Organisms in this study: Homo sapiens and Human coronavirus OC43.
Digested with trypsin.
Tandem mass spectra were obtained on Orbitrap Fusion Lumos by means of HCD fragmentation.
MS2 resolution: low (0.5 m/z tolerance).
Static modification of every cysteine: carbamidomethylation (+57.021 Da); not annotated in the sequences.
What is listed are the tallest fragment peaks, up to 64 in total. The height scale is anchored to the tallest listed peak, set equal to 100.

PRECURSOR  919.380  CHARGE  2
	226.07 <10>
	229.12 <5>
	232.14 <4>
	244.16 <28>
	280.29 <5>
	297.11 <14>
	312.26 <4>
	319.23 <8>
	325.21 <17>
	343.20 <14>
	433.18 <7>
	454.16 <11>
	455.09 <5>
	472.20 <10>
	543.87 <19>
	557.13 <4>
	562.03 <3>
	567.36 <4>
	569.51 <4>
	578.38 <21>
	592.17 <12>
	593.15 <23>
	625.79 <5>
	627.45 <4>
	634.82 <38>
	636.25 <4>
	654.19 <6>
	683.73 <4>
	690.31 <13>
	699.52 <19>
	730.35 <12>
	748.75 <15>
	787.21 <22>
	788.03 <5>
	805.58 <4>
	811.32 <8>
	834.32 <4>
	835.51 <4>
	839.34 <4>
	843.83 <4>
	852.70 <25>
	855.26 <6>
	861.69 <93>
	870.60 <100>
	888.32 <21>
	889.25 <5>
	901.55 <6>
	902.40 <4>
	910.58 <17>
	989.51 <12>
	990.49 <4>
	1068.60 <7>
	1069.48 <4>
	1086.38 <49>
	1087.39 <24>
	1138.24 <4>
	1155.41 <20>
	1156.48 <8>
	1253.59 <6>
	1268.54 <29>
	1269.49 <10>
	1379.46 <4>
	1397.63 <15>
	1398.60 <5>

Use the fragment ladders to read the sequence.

A neutral mass of 1836.745 Da follows from the precursor at m/z 919.380 with charge 2+.

y ions: C-terminus first, starting mass water plus a proton (19.018):
y2 232.14: +213.12 = maybe G + R, or N + V; order not shown
y3 319.23: +87.09 = S
y4 433.18: +113.95 = N
y5 593.15: +159.97 = C(+57.02)
y6 730.35: +137.20 = H
y7 787.21: +56.86 = G
y8 888.32: +101.11 = T
y9 989.51: +101.19 = T
y10 1086.38: +96.87 = P
y? 1253.59: +167.21 = a stretch of undetermined residues
Mass difference, last y ion to MH+: 584.16 = a stretch of undetermined residues

Take a proton (1.007) as the start and read the b series from the N-terminus:
b2 244.16: +243.15 = maybe D + K/Q, or E + N, or G + W, or R + S; order not shown
b3 343.20: +99.04 = V
b4 472.20: +129.00 = E

Between the cleavages of b 472.20 and y 1253.59, by the precursor mass: 112.97 = L/I

Sequence with mass gaps: <243.15>VEL<167.21>PTTGHCNS<213.12>. L = Leu or Ile.

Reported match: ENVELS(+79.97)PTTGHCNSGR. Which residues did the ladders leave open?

EN weighs 243.086, for the gap of 243.15.
S(+79.97) weighs 166.998, for the gap of 167.21.
GR weighs 213.123, for the gap of 213.12.
Whole peptide: calculated 1836.746 Da, measured 1836.745.

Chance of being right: 0.99
Interpreted peaks: 226.07 b2-H2O, 232.14 y2, 244.16 b2, 319.23 y3, 325.21 b3-H2O, 343.20 b3, 433.18 y4, 454.16 b4-H2O, 472.20 b4, 543.87 y10++, 567.36 b5-H2O, 578.38 y11-H3PO4++, 593.15 y5, 627.45 y11++, 634.82 y12-H3PO4++, 683.73 y12++, 699.52 y13-H3PO4++, 730.35 y6, 748.75 y13++ or y14-H3PO4++, 787.21 y7, 788.03 y7 isotope, 870.60 precursor-H3PO4++, 888.32 y8, 889.25 y8 isotope, 910.58 precursor-H2O++, 989.51 y9, 990.49 y9 isotope, 1068.60 y10-H2O, 1086.38 y10, 1087.39 y10 isotope, 1155.41 y11-H3PO4, 1156.48 y11-H3PO4 isotope, 1253.59 y11, 1268.54 y12-H3PO4, 1269.49 y12-H3PO4 isotope, 1397.63 y13-H3PO4, 1398.60 y13-H3PO4 isotope